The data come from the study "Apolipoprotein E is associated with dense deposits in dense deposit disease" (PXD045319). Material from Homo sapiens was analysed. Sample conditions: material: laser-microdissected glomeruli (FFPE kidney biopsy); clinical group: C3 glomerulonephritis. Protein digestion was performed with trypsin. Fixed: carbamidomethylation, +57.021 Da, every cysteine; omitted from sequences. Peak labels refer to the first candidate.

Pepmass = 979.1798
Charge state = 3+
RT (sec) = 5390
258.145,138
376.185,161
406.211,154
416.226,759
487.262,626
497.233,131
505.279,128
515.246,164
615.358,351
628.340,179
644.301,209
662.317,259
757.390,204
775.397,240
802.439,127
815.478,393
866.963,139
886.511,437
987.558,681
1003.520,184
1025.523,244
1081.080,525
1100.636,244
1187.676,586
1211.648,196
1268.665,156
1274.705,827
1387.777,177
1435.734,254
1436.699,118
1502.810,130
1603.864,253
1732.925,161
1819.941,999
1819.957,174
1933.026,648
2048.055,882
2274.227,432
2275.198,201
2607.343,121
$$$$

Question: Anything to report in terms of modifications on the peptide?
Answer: No reportable modification.

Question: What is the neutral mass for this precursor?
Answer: 2934.518 Da; that is (m/z − 1.00728) times 3.

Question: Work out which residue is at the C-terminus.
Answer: R, that is, arginine.

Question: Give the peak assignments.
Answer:
m/z 416.226: y4
m/z 487.262: y5
m/z 615.358: y6
m/z 815.478: y8
m/z 886.511: y9
m/z 987.558: y10
m/z 1100.636: y11
m/z 1187.676: y12
m/z 1274.705: y13
m/z 1387.777: y14
m/z 1502.810: y15
m/z 1603.864: y16
m/z 802.439: y16^2
m/z 1732.925: y17
m/z 866.963: y17^2
m/z 1819.941: y18
m/z 1933.026: y19
m/z 2048.055: y20
m/z 1081.080: y21^2
m/z 2274.227: y22
m/z 1268.665: y24^2
m/z 2607.343: y25
m/z 258.145: b3
m/z 515.246: b6
m/z 662.317: b7
m/z 775.397: b8
m/z 1003.520: b10
m/z 497.233: b6-H2O
m/z 644.301: b7-H2O
m/z 757.390: b8-H2O
m/z 376.185: internal DFL

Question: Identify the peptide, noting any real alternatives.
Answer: LGSAADFLLDISETDLSSLTASIKAPSGR
P(correct): 0.99

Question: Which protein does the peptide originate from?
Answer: Filamin-B (FLNB, O75369), residues 1920 to 1948.

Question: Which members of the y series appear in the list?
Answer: y4, y5, y6, y8, y9, y10, y11, y12, y13, y14, y15, y16, y17, y18, y19, y20, y21, y22, y24 and y25.